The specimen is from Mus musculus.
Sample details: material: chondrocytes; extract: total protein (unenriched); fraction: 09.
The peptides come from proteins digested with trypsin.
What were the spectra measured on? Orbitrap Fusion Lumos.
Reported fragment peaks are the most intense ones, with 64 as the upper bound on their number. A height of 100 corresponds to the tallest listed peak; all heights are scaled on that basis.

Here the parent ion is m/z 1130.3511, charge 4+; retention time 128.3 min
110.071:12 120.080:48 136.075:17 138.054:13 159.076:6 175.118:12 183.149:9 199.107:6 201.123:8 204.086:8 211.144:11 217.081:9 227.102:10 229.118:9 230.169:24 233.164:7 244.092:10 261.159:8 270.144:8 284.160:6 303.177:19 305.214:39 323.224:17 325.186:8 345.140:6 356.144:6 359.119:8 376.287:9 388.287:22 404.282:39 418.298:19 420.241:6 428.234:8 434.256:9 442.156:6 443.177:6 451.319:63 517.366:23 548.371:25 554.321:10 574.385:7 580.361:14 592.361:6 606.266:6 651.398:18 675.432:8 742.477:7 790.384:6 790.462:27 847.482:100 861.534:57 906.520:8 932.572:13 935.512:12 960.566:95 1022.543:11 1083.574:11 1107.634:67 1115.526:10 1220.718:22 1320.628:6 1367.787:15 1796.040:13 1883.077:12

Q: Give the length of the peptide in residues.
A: 32 residues long.

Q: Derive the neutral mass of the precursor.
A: 4517.375 Da [(m/z − 1.00728) × 4].

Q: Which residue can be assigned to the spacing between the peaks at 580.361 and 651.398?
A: A residue mass of 71.037, that of alanine (A), matches the observed gap of 71.037.

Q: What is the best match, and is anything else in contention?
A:
* (+304.21)-VLGTDGLFLFSSLDTDQDMYISPEEFK(+304.21)PIAEK(+304.21) (confidence 99%)

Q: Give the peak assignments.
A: 451.319 y_1 | 580.361 y_2 | 651.398 y_3 | 861.534 y_5 | 1796.040 y_10 | 1883.077 y_11 | 404.282 b_1 | 517.366 b_2 | 574.385 b_3 | 675.432 b_4 | 790.462 b_5 | 847.482 b_6 | 960.566 b_7 | 1107.634 b_8 | 1220.718 b_9 | 1367.787 b_10 | 376.287 a_1 | 932.572 a_7 | 159.076 internal-GT | 183.149 internal-PI-CO | 199.107 internal-PE-CO | 201.123 internal-SL | 211.144 internal-PI | 217.081 internal-TD | 227.102 internal-PE | 229.118 internal-LD | 233.164 internal-LF-CO | 244.092 internal-DQ | 261.159 internal-LF | 345.140 internal-TDQ | 356.144 internal-PEE | 359.119 internal-DQD | 443.177 internal-SPEE | 935.512 internal-PEEFK(+304.21) | 120.080 Imm-F | 136.075 Imm-Y | 305.214 whole tag